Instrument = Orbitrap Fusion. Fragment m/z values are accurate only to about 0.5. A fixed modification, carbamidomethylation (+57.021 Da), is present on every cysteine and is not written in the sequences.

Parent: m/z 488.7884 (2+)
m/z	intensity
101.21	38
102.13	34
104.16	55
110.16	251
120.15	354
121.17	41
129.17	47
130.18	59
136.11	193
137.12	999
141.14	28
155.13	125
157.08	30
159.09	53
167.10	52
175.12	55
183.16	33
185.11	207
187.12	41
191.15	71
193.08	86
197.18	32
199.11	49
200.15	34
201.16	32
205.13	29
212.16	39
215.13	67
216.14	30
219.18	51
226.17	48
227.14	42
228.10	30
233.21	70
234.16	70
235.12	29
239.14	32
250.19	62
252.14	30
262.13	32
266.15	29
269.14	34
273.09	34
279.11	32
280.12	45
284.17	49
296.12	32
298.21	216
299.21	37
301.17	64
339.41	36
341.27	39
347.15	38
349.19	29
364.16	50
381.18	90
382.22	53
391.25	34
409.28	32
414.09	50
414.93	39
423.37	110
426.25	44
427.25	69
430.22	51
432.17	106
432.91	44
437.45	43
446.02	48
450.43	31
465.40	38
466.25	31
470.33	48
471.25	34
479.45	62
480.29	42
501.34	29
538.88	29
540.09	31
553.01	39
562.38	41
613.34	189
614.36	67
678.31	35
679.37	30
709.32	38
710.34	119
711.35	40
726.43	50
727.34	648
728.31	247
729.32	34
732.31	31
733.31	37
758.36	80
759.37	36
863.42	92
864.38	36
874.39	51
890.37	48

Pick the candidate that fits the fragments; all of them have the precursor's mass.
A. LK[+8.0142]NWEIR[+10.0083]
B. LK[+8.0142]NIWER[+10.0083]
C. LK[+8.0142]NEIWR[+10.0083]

Answer: A

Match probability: 0.99
Ions assigned: 185.11 y1, 298.21 y2, 427.25 y3, 613.34 y4, 727.34 y5, 863.42 y6, 432.17 y6(2+), 250.19 b2, 167.10 y1-H2O, 409.28 y3-H2O, 709.32 y5-H2O, 710.34 y5-NH3, 423.37 y6-H2O(2+), 233.21 b2-NH3, 347.15 b3-NH3, 159.09 imm W, 614.36 y4 iso1, 711.35 y5-NH3 iso1, 728.31 y5 iso1, 864.38 y6 iso1